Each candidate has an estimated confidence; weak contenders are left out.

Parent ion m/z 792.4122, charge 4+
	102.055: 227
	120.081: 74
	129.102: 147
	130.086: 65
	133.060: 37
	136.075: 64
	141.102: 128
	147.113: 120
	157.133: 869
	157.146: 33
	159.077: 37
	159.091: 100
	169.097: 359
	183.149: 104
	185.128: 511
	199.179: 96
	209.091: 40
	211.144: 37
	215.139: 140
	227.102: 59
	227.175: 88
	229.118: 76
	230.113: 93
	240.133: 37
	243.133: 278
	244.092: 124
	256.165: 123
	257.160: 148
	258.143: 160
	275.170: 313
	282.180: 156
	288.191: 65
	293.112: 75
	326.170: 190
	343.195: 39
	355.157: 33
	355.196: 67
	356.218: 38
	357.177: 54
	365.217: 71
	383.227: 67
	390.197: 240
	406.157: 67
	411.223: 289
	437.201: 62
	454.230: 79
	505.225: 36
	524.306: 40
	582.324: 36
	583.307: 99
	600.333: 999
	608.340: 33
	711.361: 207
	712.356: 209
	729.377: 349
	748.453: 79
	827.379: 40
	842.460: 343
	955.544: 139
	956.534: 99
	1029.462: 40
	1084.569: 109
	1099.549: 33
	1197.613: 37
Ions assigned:
147.113: y(1) +K
275.170: y(2) +Q
390.197: y(3) +D
600.333: y(5) +PI
729.377: y(6) +E
842.460: y(7) +L
955.544: y(8) +L
1197.613: y(21)++
185.128: b(2) +AI
256.165: b(3) +A
343.195: b(4) +S
129.102: y(1)-H2O
130.086: y(1)-NH3
257.160: y(2)-H2O
258.143: y(2)-NH3
582.324: y(5)-H2O
583.307: y(5)-NH3
711.361: y(6)-H2O
712.356: y(6)-NH3
157.133: a(2)
141.102: PA-CO internal
159.077: AS internal
169.097: PA internal
183.149: PI-CO internal
199.179: LL-CO internal
209.091: PE-H2O internal
211.144: PI internal
215.139: LE-CO internal
227.102: PE internal
227.175: LL internal
229.118: VE internal
243.133: LE internal
244.092: DQ internal
282.180: PAL internal
326.170: VEP internal
355.196: PEK internal
356.218: LEL internal
357.177: IDQ internal
411.223: EPAL internal
454.230: PIDQ internal
524.306: PALEL internal
102.055: imm(E)
Sequence: AIASTTVETTDPEKEVEPALELLEPIDQK
Chance of being right: 90%
PTMs: none; Elemental formula: C138H228N32O52; Calculated monoisotopic mass: 3165.6180 Da; Error: +0.5 ppm; Species: Homo sapiens; Neutral mass: 3165.620 Da; Order not shown by the fragments: A1-I2, T5-E8, T9-E21, P25-I26

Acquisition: The sample comes from Homo sapiens. Experimental condition: run type: fraction series; material: post-mortem brain tissue; clinical group: dementia; fraction: ERLIC fraction 13. Fragmentation was carried out by HCD.